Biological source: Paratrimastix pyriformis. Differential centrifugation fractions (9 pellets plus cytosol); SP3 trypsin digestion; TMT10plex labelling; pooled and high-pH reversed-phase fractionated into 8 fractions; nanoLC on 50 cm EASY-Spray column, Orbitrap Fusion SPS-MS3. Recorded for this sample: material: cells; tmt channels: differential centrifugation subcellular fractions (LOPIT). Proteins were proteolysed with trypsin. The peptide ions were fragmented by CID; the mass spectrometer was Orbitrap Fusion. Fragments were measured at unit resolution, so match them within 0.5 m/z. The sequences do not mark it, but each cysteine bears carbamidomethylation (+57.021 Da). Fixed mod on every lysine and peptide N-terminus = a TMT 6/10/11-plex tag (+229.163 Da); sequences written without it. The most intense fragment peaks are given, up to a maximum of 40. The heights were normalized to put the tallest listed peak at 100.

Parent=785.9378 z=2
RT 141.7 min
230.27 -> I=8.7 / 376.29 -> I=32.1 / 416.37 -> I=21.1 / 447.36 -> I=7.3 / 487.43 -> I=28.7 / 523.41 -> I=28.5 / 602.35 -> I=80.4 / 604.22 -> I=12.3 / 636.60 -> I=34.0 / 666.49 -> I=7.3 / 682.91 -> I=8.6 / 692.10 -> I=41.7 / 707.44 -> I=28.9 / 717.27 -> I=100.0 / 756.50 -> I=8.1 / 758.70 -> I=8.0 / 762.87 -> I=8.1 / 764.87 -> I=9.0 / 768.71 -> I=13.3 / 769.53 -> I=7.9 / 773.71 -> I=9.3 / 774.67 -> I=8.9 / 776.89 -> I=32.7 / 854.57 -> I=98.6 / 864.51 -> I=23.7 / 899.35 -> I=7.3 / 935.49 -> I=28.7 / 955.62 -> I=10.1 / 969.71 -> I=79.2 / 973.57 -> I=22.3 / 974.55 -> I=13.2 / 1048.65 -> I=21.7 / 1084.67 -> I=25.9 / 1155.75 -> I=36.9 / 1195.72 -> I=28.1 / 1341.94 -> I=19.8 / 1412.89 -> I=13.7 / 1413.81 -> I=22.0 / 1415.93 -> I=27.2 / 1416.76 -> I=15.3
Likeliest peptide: WADDFALFK (0.99)
Modified residues: only the fixed ones | Formula: C71[13C]8H113N13[15N]2O18 | Error: +0.9 ppm | Bond coverage: 8 of 8 | Neutral mass: 1569.861 Da | Order not shown by the fragments: none
Fragment ions: y1 at 376.29, b1 at 416.37, b2 at 487.43, y2 at 523.41, b3 at 602.35, y3 at 636.60, y4 at 707.44, b4 at 717.27, parent-H2O²⁺ at 776.89, y5 at 854.57, b5 at 864.51, b6 at 935.49, y6 at 969.71, b7 at 1048.65, y7 at 1084.67, y8 at 1155.75, b8 at 1195.72